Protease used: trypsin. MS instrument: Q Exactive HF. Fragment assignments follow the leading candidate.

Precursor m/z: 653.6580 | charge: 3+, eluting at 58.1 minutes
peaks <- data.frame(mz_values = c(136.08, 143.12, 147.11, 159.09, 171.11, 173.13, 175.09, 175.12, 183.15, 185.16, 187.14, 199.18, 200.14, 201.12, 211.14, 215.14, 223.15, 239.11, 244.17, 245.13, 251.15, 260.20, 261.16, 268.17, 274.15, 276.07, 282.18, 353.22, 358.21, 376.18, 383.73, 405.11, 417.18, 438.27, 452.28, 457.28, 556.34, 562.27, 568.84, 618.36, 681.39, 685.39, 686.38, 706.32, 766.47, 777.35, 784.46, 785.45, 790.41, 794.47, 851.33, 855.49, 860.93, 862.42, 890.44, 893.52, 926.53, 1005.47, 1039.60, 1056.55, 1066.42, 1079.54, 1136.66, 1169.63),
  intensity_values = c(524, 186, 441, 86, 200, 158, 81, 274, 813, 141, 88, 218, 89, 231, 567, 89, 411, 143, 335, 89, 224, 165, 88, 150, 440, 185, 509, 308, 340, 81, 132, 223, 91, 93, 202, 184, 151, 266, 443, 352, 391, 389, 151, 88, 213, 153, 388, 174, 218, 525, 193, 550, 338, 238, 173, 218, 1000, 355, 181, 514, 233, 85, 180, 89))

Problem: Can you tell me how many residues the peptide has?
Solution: It has 15 residues.

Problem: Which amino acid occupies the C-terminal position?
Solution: It is lysine (K).

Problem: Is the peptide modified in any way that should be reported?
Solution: Yes, carbamidomethylation on C10.

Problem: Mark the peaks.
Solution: 147.11 [y1]; 376.18 [y3]; 562.27 [y4]; 851.33 [y6]; 1066.42 [y8]; 681.39 [b5]; 794.47 [b6]; 893.52 [b7]; 438.27 [b7-18(2+)]; 766.47 [a6]; 159.09 [imm W]

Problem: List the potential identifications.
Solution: IQRPWLVTNC[+57.0215]EWNDK
Probability: 99%
Not ruled out: nothing close